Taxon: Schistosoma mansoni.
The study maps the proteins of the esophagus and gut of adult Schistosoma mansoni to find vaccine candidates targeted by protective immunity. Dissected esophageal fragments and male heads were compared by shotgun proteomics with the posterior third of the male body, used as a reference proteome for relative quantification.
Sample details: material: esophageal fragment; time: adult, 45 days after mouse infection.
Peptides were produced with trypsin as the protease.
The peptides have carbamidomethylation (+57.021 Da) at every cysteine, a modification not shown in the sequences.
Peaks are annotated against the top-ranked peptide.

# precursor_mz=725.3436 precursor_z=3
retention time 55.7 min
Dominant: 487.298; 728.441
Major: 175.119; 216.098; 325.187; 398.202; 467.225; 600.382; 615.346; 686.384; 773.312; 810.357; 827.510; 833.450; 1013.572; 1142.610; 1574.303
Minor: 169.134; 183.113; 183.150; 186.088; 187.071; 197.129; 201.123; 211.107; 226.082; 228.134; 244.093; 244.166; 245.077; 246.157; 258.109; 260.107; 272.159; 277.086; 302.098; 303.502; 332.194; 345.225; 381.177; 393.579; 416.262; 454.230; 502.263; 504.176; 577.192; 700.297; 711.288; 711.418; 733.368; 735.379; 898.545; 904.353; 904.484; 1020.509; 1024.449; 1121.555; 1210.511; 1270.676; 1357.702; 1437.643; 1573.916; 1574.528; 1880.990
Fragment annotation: y1+ at 175.12; y2+ at 246.16; y3+ at 345.23; y4+ at 416.26; y5+ at 487.30; y6+ at 600.38; y7+ at 728.44; y8+ at 827.51; y9+ at 898.55; y10+ at 1013.57; y11+ at 1142.61; y12+ at 1270.68; b2+ at 186.09; b5+ at 577.19; b7+ at 773.31; b8+ at 904.35; y7-NH3+ at 711.42; internal PV-CO at 169.13; internal AD at 187.07; internal PV at 197.13; internal VQ at 228.13; internal ED at 245.08; internal QE at 258.11; internal MQ at 260.11; internal M(ox)E at 277.09; internal MQED at 504.18; internal PVMQED at 700.30
Proposed peptides:
#1 NADM(ox)EPVMQEDAVQIAAVAR [0.99]
Modifications: oxidation on M4; Share of listed intensity explained: 51%; Backbone bonds with an ion: 15 of 19; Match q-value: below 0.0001